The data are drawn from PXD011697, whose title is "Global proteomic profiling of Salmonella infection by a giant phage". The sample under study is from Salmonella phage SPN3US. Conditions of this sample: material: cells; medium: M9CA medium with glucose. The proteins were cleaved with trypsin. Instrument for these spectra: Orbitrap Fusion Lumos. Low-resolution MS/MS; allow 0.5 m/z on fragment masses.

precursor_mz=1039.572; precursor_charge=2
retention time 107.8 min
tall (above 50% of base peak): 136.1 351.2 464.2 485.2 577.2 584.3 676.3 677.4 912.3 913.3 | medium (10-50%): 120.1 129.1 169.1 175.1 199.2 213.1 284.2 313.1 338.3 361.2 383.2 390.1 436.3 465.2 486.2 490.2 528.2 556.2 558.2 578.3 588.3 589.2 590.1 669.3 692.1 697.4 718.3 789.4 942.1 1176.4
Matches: {"(+26.02)-IGPGLLVLLGVEKEDDEQK": "40%"}
Annotation: a2 (169.1), b4 (351.2), b5 (464.2), b6 (577.2), b6 isotope (578.3), y10++ (589.2), b7 (676.3), b8 (789.4), y10 (1176.4)